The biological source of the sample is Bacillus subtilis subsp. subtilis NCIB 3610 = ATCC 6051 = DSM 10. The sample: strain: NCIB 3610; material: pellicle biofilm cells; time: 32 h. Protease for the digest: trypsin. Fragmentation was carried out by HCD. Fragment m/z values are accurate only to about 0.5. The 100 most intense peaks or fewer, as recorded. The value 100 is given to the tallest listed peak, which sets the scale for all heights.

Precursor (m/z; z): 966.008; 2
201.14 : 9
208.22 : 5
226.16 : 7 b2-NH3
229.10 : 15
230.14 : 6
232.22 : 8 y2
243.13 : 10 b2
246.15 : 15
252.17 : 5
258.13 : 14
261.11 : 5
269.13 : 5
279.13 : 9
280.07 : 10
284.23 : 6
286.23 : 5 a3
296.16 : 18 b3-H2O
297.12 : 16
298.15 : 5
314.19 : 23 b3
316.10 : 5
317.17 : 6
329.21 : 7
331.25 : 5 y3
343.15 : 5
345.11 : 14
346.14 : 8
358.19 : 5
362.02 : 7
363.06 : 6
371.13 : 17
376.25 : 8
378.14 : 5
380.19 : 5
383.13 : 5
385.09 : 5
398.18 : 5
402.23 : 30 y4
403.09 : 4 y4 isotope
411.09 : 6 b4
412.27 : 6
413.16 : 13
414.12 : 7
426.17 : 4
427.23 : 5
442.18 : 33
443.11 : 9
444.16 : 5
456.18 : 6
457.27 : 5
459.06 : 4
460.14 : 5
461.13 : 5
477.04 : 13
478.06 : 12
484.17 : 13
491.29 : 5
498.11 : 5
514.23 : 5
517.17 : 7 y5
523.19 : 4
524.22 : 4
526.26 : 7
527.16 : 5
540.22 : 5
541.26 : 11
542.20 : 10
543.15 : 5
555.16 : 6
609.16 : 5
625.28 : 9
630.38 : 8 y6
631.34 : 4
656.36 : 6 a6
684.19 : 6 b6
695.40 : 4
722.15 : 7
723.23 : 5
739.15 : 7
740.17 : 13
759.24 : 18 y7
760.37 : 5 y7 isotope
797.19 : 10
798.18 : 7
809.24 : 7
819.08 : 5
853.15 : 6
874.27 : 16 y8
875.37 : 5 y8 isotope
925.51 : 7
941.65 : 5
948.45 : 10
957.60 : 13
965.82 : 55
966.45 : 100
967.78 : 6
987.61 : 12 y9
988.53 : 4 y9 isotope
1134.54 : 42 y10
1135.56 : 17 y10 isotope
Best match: KNAPC[+57.0215]LIFIDEIDAVGR (99%)
PTMs: carbamidomethylation on C5; Calculated monoisotopic mass: 1929.9982 Da; Bonds covered: 13 of 16; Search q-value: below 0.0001; Species: Bacillus subtilis; Order taken from the database: K1-N2, C5-L6, G16-R17